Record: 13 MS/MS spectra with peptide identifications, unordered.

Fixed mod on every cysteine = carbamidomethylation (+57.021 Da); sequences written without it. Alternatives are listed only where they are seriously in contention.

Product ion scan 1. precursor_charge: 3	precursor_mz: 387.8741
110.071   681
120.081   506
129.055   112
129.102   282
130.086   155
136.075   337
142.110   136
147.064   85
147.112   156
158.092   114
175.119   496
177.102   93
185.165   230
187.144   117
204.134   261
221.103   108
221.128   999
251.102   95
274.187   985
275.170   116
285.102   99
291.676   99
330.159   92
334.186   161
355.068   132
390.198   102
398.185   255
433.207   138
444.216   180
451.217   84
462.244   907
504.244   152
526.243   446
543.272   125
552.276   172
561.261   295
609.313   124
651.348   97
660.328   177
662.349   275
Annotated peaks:
| m/z | ion |
|---|---|
| 110.071 | H immonium |
| 136.075 | Y immonium |
| 158.092 | y1-NH3 |
| 175.119 | y1 |
| 274.187 | y2 |
| 334.186 | b3-CH4SO |
| 398.185 | b3 |
| 552.276 | y4 |
| 651.348 | y5 |
Ranked matches:
  LM(ox)HLVYDVR	confident, 98%
Explained intensity: 32%; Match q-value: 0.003; Residues whose order the peaks leave open: L1-H3, Y6-D7

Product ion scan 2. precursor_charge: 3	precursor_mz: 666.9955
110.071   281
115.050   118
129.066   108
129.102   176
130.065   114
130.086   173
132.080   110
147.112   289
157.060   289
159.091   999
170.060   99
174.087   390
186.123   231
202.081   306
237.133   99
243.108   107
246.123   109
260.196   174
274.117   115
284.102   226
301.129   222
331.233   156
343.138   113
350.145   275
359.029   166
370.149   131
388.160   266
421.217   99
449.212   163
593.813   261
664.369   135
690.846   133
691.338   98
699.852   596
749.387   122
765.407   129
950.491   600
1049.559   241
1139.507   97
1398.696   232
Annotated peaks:
| m/z | ion |
|---|---|
| 110.071 | H immonium |
| 129.102 | y1-H2O |
| 130.086 | y1-NH3 |
| 147.112 | y1 |
| 159.091 | W immonium |
| 174.087 | a2 |
| 202.081 | b2 |
| 237.133 | int. HV |
| 246.123 | int. SW-CO |
| 260.196 | y2 |
| 274.117 | int. SW |
| 301.129 | int. WN |
| 331.233 | y3 |
| 350.145 | int. PDH |
| 370.149 | b3-H2O |
| 388.160 | b3 |
| 449.212 | int. VPDH |
| 593.813 | y11++ |
| 664.369 | y6 |
| 690.846 | y13-H2O++ |
| 691.338 | y13-NH3++ |
| 699.852 | y13++ |
| 749.387 | y14++ |
| 765.407 | y7 |
| 950.491 | y9 |
| 1049.559 | y10 |
| 1398.696 | y13 |
Ranked matches:
  NSWNVPDHVGQTGFEALK	confident, 99%
Explained intensity: 79%; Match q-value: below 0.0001; Residues whose order the peaks leave open: N1-S2, P6-D7, G10-Q11, G13-E15

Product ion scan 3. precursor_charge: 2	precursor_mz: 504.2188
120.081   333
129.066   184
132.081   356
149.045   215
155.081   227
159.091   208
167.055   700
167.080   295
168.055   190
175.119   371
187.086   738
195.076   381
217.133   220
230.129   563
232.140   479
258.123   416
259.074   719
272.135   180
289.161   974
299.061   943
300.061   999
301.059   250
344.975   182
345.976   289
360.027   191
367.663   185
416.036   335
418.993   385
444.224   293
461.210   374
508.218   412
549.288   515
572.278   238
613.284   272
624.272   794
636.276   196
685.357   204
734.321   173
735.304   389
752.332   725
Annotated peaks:
| m/z | ion |
|---|---|
| 175.119 | y1 |
| 195.076 | b2-CH4SO |
| 232.140 | y2 |
| 259.074 | b2 |
| 508.218 | y4 |
| 572.278 | y5-CH4SO |
| 636.276 | y5 |
| 685.357 | y6-CH4SO |
Ranked matches:
  (pyro)-QM(ox)LQEM(ox)GR	fairly confident, 90%
Explained intensity: 19%; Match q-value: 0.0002; Residues whose order the peaks leave open: Q1-M2, E5-M6

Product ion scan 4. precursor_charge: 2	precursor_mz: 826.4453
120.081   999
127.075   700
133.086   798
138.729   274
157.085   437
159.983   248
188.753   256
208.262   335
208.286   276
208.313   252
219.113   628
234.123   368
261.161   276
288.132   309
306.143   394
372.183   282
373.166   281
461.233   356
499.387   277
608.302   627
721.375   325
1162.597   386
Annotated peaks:
| m/z | ion |
|---|---|
| 120.081 | F immonium |
| 219.113 | b2 |
| 288.132 | b3-H2O |
| 306.143 | b3 |
| 372.183 | y3-H2O |
| 373.166 | y3-NH3 |
| 461.233 | y4 |
| 608.302 | y5 |
| 721.375 | y6 |
| 1162.597 | y11 |
Ranked matches:
  FASALGEIAALFAQDK	fairly confident, 90%
Explained intensity: 50%; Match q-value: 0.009; Residues whose order the peaks leave open: F1-A2, A4-L5, G6-A10, A13-K16

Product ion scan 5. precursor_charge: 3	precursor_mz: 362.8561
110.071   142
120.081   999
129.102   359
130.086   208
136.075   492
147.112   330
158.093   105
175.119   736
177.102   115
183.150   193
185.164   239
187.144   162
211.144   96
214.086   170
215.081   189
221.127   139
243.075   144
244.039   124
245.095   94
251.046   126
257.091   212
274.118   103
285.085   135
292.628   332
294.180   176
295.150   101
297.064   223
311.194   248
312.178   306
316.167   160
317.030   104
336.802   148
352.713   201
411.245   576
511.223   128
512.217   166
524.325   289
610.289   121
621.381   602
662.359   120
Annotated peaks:
| m/z | ion |
|---|---|
| 110.071 | H immonium |
| 120.081 | F immonium |
| 158.093 | y1-NH3 |
| 175.119 | y1 |
| 183.150 | int. PL-CO |
| 211.144 | int. PL |
| 245.095 | int. M(ox)P |
| 295.150 | y2-NH3 |
| 311.194 | y5++ |
| 312.178 | y2 |
| 411.245 | y3 |
| 524.325 | y4 |
| 621.381 | y5 |
Ranked matches:
  NGFM(ox)PLVHR	confident, 99%
Explained intensity: 47%; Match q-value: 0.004; Residues whose order the peaks leave open: N1-M4

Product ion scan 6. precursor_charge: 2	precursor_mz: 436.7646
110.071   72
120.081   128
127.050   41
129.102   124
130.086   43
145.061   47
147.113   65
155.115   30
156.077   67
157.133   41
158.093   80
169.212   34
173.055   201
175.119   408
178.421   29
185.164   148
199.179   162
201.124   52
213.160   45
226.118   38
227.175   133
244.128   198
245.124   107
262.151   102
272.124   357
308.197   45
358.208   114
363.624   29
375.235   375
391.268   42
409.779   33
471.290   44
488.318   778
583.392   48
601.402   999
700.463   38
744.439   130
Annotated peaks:
| m/z | ion |
|---|---|
| 145.061 | a2 |
| 158.093 | y1-NH3 |
| 173.055 | b2 |
| 175.119 | y1 |
| 185.164 | int. VI-CO |
| 199.179 | int. IL-CO |
| 201.124 | int. LS |
| 213.160 | int. VI |
| 227.175 | int. IL |
| 244.128 | a3 |
| 245.124 | y2-NH3 |
| 262.151 | y2 |
| 272.124 | b3 |
| 358.208 | y3-NH3 |
| 375.235 | y3 |
| 471.290 | y4-NH3 |
| 488.318 | y4 |
| 583.392 | y5-H2O |
| 601.402 | y5 |
Ranked matches:
  DGVILLSR	confident, 99%
Explained intensity: 81%; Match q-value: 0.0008; Residues whose order the peaks leave open: D1-G2

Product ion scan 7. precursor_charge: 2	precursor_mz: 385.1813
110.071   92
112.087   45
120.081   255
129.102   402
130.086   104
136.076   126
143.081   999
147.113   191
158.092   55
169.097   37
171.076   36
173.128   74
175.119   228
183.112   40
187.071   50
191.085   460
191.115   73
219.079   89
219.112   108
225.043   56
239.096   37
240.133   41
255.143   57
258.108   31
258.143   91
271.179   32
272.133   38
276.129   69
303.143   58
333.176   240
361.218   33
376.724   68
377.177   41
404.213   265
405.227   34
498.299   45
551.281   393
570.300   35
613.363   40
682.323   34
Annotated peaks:
| m/z | ion |
|---|---|
| 120.081 | F immonium |
| 129.102 | y1-H2O |
| 130.086 | y1-NH3 |
| 147.113 | y1 |
| 187.071 | int. GE |
| 191.085 | a2 |
| 219.079 | b2 |
| 219.112 | int. FA |
| 258.108 | int. AGE |
| 258.143 | y2-H2O |
| 333.176 | y3 |
| 404.213 | y4 |
| 551.281 | y5 |
| 682.323 | y6 |
Ranked matches:
  SMFAGEK	confident, 98%
Explained intensity: 52%; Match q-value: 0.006; Residues whose order the peaks leave open: G5-E6

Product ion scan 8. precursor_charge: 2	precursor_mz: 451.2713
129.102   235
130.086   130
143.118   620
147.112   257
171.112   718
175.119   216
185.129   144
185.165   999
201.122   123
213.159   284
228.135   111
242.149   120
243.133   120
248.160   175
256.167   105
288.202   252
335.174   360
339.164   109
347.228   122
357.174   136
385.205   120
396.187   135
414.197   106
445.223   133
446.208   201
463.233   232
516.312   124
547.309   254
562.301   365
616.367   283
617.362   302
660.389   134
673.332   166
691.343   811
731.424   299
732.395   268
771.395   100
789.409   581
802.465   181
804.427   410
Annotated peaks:
| m/z | ion |
|---|---|
| 129.102 | y1-H2O |
| 130.086 | y1-NH3 |
| 143.118 | a2 |
| 147.112 | y1 |
| 171.112 | b2 |
| 242.149 | b3 |
| 248.160 | y2 |
| 256.167 | int. AAL |
| 347.228 | y3 |
| 385.205 | int. ALAE |
| 547.309 | y5 |
| 660.389 | y6 |
| 731.424 | y7 |
| 802.465 | y8 |
Ranked matches:
  VAALAEVTK	confident, 99%
Explained intensity: 33%; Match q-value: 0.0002; Residues whose order the peaks leave open: A5-E6

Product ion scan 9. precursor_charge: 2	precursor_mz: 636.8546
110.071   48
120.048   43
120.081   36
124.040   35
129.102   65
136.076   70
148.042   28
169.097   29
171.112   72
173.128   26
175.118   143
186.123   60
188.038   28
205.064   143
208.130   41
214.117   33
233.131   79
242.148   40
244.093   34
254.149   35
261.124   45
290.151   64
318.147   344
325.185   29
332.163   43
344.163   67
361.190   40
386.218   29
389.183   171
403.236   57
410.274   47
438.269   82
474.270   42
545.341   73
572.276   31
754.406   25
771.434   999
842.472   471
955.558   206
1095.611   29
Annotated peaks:
| m/z | ion |
|---|---|
| 169.097 | int. AP |
| 171.112 | b2 |
| 175.118 | y1 |
| 205.064 | int. GM(ox) |
| 233.131 | int. M(ox)I-CO |
| 254.149 | b3-CH4SO |
| 261.124 | int. M(ox)I |
| 290.151 | a3 |
| 318.147 | b3 |
| 332.163 | int. M(ox)IA |
| 386.218 | y7++ |
| 389.183 | int. GM(ox)IA |
| 438.269 | b5-CH4SO |
| 545.341 | y5 |
| 754.406 | y7-NH3 |
| 771.434 | y7 |
| 842.472 | y8 |
| 955.558 | y9 |
| 1095.611 | y11-CH4SO |
Ranked matches:
  IGM(ox)IAPETVAVR	confident, 99%
Explained intensity: 77%; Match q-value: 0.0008; Residues whose order the peaks leave open: I1-G2, P6-E7, T8-V11

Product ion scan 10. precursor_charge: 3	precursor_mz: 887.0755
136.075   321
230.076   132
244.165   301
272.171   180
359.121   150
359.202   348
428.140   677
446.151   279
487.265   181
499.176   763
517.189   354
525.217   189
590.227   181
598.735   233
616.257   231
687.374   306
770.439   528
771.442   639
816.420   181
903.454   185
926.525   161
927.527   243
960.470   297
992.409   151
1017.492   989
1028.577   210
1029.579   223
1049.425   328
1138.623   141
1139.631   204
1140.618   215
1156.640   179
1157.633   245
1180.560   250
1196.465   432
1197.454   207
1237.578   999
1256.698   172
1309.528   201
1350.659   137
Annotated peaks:
| m/z | ion |
|---|---|
| 136.075 | Y immonium |
| 272.171 | y2 |
| 359.202 | y3 |
| 446.151 | int. NTDD |
| 487.265 | y4 |
| 525.217 | b9++ |
| 590.227 | b10-NH3++ |
| 598.735 | b10++ |
| 687.374 | y6 |
| 816.420 | y7 |
| 903.454 | y8 |
| 960.470 | y9 |
| 992.409 | b8 |
| 1017.492 | y10 |
| 1049.425 | b9 |
| 1180.560 | y11 |
| 1196.465 | b10 |
| 1237.578 | y12 |
| 1309.528 | b11 |
| 1350.659 | y13 |
Ranked matches:
  RNEFNTDDGM(ox)LLGYGGSESLQSPR	confident, 99%
Explained intensity: 52%; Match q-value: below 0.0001; Residues whose order the peaks leave open: R1-D8, S19-L20, P23-R24

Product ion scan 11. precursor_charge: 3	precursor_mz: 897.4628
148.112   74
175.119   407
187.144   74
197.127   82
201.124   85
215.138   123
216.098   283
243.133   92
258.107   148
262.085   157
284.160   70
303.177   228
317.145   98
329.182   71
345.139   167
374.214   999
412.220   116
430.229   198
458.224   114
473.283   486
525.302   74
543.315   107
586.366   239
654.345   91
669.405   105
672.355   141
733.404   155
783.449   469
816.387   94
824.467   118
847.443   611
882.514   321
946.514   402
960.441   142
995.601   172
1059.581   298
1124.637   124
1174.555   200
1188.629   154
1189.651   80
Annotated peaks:
| m/z | ion |
|---|---|
| 175.119 | y1 |
| 187.144 | a2 |
| 197.127 | b2-H2O |
| 201.124 | int. LS |
| 215.138 | b2 |
| 216.098 | int. SQ |
| 243.133 | int. LE |
| 258.107 | int. QE |
| 262.085 | int. NM(ox) |
| 284.160 | b3-H2O |
| 303.177 | y2 |
| 317.145 | int. TSGA |
| 329.182 | int. LSQ |
| 345.139 | int. SQE |
| 374.214 | y3 |
| 412.220 | b5-H2O |
| 430.229 | b5 |
| 458.224 | int. LSQE |
| 473.283 | y4 |
| 525.302 | b6-H2O |
| 543.315 | b6 |
| 586.366 | y5 |
| 654.345 | b7-H2O |
| 669.405 | y6-CH4SO |
| 672.355 | b7 |
| 733.404 | y6 |
| 783.449 | y7-CH4SO |
| 847.443 | y7 |
| 882.514 | y8-CH4SO |
| 946.514 | y8 |
| 995.601 | y9-CH4SO |
| 1124.637 | y10-CH4SO |
| 1174.555 | b12 |
| 1188.629 | y10 |
Ranked matches:
  LTSGALESSNVDLSQELVNM(ox)IVAQR	confident, 99%
Explained intensity: 90%; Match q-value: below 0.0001; Residues whose order the peaks leave open: L1-T2, S3-A5, S8-D12, L13-Q15, E16-L17

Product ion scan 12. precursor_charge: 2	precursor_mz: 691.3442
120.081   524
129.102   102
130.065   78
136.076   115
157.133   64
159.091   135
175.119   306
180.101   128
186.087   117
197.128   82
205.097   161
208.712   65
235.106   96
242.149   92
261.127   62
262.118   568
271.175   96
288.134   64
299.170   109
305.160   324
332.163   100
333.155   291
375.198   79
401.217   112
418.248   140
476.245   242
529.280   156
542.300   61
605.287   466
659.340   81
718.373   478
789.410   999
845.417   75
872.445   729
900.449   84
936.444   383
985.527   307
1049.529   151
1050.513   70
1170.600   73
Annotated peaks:
| m/z | ion |
|---|---|
| 120.081 | F immonium |
| 175.119 | y1 |
| 186.087 | int. GGA |
| 205.097 | b2 |
| 242.149 | int. GAL |
| 261.127 | int. LM(ox) |
| 262.118 | b3 |
| 299.170 | int. GGAL |
| 305.160 | a4 |
| 332.163 | int. ALM(ox) |
| 333.155 | b4 |
| 375.198 | y3 |
| 476.245 | y4 |
| 529.280 | b6-CH4SO |
| 605.287 | y5 |
| 659.340 | p-CH4SO++ |
| 718.373 | y6 |
| 789.410 | y7 |
| 872.445 | y8-CH4SO |
| 936.444 | y8 |
| 985.527 | y9-CH4SO |
| 1049.529 | y9 |
Ranked matches:
  FGGALM(ox)AIETAER	confident, 99%
Explained intensity: 80%; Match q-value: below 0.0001; Residues whose order the peaks leave open: F1-G2, A11-E12

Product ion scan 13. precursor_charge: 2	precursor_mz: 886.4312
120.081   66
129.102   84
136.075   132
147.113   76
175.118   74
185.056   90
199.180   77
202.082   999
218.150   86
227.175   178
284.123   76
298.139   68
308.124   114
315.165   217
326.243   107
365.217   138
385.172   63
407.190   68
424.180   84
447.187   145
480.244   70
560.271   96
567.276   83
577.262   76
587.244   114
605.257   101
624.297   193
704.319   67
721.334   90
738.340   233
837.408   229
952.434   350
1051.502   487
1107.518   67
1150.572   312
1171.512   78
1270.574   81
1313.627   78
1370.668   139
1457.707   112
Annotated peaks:
| m/z | ion |
|---|---|
| 120.081 | F immonium |
| 129.102 | y1-H2O |
| 136.075 | Y immonium |
| 147.113 | y1 |
| 185.056 | b2-NH3 |
| 202.082 | b2 |
| 218.150 | y2 |
| 298.139 | b3-NH3 |
| 308.124 | int. SGY |
| 315.165 | b3 |
| 365.217 | y3 |
| 385.172 | b4-NH3 |
| 407.190 | int. SGYV |
| 480.244 | y4 |
| 567.276 | y5 |
| 605.257 | b6-NH3 |
| 624.297 | y6 |
| 704.319 | b7-NH3 |
| 738.340 | y7 |
| 837.408 | y8 |
| 952.434 | y9 |
| 1051.502 | y10 |
| 1150.572 | y11 |
| 1313.627 | y12 |
| 1370.668 | y13 |
Ranked matches:
  SNLSGYVVDVNGSDFAK	confident, 99%
Explained intensity: 76%; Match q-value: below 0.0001; Residues whose order the peaks leave open: S1-N2

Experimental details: Protease: trypsin. Fragmentation: HCD; instrument: Q Exactive.